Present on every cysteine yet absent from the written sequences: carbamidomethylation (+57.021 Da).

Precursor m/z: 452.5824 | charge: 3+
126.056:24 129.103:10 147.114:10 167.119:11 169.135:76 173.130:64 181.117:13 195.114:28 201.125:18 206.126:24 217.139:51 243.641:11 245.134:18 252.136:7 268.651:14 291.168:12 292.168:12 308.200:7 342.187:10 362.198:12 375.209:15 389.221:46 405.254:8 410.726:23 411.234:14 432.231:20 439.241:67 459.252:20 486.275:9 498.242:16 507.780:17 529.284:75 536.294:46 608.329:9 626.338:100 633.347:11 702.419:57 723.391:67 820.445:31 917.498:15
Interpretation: LMPPPPPPPGPMK
Confidence: 99%
Other candidates: n/a
Mods: none | Chemical formula: C64H102N14O14S2 | Theoretical neutral mass: 1354.7141 Da | Share of listed intensity explained: 67% | Cleavages seen: 10 of 12 | Observed mass: 1354.725 Da | Order taken from the database: L1-M2, P11-M12
Assignments: y1 at 147.114, y3 at 375.209, y4 at 432.231, y5 at 529.284, y6 at 626.338, y7 at 723.391, y7++ at 362.198, y8 at 820.445, y8++ at 410.726, y9 at 917.498, y9++ at 459.252, y10++ at 507.780, b2 at 245.134, b3 at 342.187, b4 at 439.241, b5 at 536.294, b6 at 633.347, y1-H2O at 129.103, a2 at 217.139, internal PP-CO at 167.119, internal PP at 195.114, internal PPG at 252.136, internal PPP at 292.168, internal PPPP at 389.221, internal PPPPP at 486.275

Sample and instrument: Organism of origin: Homo sapiens. Protein digestion was performed with trypsin. Ion dissociation was performed by HCD.